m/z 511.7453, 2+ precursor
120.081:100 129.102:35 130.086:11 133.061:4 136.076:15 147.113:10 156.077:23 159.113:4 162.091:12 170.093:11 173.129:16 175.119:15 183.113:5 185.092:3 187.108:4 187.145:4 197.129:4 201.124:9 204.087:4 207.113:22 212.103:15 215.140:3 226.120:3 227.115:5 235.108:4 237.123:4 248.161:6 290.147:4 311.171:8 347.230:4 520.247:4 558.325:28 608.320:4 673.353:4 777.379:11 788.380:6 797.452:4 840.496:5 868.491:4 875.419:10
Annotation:
147.113  y1 +K
248.161  y2 +T
347.230  y3 +V
558.325  y5 +PN
673.353  y6 +D
788.380  y7 +D
875.419  y8 +S
235.108  b2 +FS
129.102  y1-H2O
130.086  y1-NH3
207.113  a2
173.129  int VT-CO
183.113  int VT-H2O
201.124  int VT
212.103  int PN
311.171  int PNV
120.081  immonium F
Matches:
#1 FSDDPNVTK, 0.99
Elemental formula: C44H67N11O17
Matched intensity: 66%
Cleavages seen: 7 of 8
Protein: Apoptosis-inducing factor 1, mitochondrial (Aifm1, Q9Z0X1)
Location: 180-188
Protein's organism: Mus musculus
Measured neutral mass: 1021.476 Da
Cleavage: one end was not made by the enzyme
Order not shown by the fragments: P5-N6

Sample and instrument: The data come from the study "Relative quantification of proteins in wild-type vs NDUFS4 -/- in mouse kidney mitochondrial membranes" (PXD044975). Species of origin: Mus musculus. Sample conditions: material: kidney mitochondrial membranes; genotype: Ndufs4 knockout (-/-); health: Leigh syndrome model; time: age 4-5 weeks. The digestion used trypsin. Data were collected with HCD fragmentation on Q Exactive HF.